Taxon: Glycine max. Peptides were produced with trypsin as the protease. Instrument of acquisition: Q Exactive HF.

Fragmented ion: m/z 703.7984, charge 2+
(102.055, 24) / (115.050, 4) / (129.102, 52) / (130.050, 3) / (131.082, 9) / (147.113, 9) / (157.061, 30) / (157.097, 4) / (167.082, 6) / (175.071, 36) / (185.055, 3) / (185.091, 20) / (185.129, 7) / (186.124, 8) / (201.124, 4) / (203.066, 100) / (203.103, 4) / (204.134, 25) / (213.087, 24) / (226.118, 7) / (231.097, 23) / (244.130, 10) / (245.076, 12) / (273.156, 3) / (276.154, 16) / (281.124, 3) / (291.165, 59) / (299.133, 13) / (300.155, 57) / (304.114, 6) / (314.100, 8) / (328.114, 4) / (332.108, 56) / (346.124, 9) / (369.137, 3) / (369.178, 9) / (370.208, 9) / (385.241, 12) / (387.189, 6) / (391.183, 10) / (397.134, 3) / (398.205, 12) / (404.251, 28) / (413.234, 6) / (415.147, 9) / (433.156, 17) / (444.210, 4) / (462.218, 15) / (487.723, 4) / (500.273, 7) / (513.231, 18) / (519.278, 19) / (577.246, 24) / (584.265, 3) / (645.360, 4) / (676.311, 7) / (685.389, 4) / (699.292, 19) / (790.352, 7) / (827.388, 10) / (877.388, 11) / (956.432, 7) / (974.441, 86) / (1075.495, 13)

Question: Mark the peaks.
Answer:
- y2+, 276.154
- y3+, 391.183
- y4+, 462.218
- y5+, 577.246
- y6+, 676.311
- y7+, 790.352
- y8+, 877.388
- y9+, 974.441
- y9++, 487.723
- y10+, 1075.495
- b2+, 203.066
- b3+, 332.108
- b4+, 433.156
- y1-H2O+, 130.050
- y4-H2O+, 444.210
- y9-H2O+, 956.432
- b2-H2O+, 185.055
- b3-H2O+, 314.100
- b4-H2O+, 415.147
- a2+, 175.071
- a3+, 304.114
- int(PS-CO), 157.097
- int(PS-H2O), 167.082
- int(PS), 185.091
- int(ET-CO), 203.103
- int(ET-H2O), 213.087
- int(ET), 231.097
- int(DK), 244.130
- int(DE), 245.076
- int(PSN-H2O), 281.124
- int(PSN), 299.133
- int(DET-H2O), 328.114
- int(DET), 346.124
- int(PSNV), 398.205
- int(PSNVD), 513.231
- int(PSNVDA), 584.265
- imm E, 102.055

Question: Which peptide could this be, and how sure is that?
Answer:
#1 SDETPSNVDADKE, confident, 99%

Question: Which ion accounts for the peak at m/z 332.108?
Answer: The ion b3+ gives the peak at m/z 332.108; it corresponds to the first 3 residues (SDE), charge 1+.